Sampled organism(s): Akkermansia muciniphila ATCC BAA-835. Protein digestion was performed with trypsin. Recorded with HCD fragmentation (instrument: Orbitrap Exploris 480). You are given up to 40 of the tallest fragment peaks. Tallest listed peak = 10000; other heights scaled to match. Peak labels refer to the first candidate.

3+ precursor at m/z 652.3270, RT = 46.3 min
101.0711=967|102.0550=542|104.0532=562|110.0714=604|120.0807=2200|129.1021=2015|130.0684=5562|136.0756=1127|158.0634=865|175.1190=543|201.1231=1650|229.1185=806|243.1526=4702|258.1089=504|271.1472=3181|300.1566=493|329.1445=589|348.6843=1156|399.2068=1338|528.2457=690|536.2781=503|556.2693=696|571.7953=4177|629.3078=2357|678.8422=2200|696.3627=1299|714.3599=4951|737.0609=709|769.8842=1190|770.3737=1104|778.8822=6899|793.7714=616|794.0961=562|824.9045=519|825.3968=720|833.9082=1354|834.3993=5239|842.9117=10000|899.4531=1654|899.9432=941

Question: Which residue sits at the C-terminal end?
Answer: Arginine, i.e. R.

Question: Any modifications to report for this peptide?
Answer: Reportable modification: yes; an acetaldehyde adduct on the N-terminus.

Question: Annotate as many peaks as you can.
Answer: y1 +R (175.1190), y6 (696.3627), y6^2+ (348.6843), y9^2+ +LFD (536.2781), y10^2+ +A (571.7953), y11^2+ +D (629.3078), y12^2+ +V (678.8422), y13^2+ +A (714.3599), y14^2+ +E (778.8822), y15^2+ +Q (842.9117), y16^2+ +L (899.4531), b1 +(+26)-M (158.0634), b2 +L (271.1472), b3 +Q (399.2068), b4 +E (528.2457), y14-H2O^2+ (769.8842), y14-NH3^2+ (770.3737), y15-H2O^2+ (833.9082), y15-NH3^2+ (834.3993), a1 (130.0684), a2 (243.1526), int(QE) (258.1089), int(EAV) (300.1566), int(QEA) (329.1445), imm. Q (101.0711), imm. E (102.0550), imm. M (104.0532), imm. H (110.0714), imm. F (120.0807)

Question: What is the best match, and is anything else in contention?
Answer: (+26)-MLQEAVDALFDNGRHGR
Confidence in the match: 0.90
Also possible: none

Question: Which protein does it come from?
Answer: DNA-directed RNA polymerase subunit beta' (rpoC, B2UQY1), residues 302 to 318.